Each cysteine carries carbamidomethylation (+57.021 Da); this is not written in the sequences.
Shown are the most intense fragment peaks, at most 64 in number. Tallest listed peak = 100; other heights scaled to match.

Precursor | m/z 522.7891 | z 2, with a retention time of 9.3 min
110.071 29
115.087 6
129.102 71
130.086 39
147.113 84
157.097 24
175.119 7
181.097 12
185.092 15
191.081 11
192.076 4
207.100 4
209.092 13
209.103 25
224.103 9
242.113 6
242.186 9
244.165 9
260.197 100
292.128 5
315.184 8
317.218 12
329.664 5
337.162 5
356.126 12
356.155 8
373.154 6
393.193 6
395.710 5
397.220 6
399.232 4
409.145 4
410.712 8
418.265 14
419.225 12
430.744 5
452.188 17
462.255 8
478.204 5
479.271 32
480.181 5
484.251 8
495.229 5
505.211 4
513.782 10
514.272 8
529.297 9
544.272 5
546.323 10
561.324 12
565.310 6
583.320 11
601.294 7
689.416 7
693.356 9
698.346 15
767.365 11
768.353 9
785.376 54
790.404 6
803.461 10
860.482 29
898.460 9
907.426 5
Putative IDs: {"SPGNKVSDIK": 0.99}
PTMs: none
Formula: C44H77N13O16
Calculated mass: 1043.5611 Da
Mass error: +2.4 ppm
Protein: Pleckstrin homology domain-containing family O member 2 (PLEKHO2, Q8TD55)
Taxon: Homo sapiens
Order not fixed by the main ion series: S7-D8
Matched peaks: y1-18 = 129.102; y1-17 = 130.086; y1 = 147.113; a2 = 157.097; b2 = 185.092; b3-18 = 224.103; b3 = 242.113; y2-18 = 242.186; y2 = 260.197; b4 = 356.155; b8^2+ = 393.193; internal PGNK = 397.220; internal GNKV = 399.232; y8^2+ = 430.744; y4 = 462.255; y9^2+ = 479.271; b5 = 484.251; precursor-18^2+ = 513.782; precursor-17^2+ = 514.272; y5 = 561.324; b6-18 = 565.310; b6 = 583.320; y6 = 689.416; b8-18 = 767.365; b8-17 = 768.353; b8 = 785.376; y7 = 803.461; y8 = 860.482; b9 = 898.460

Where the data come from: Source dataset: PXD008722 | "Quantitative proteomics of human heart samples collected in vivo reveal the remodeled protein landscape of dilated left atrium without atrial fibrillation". Sampled organism(s): Homo sapiens. Conditions of this sample: material: right atrium biopsy; clinical group: mitral valve regurgitation; fraction: 1. Digestion was done with trypsin. These are HCD spectra acquired on Q Exactive.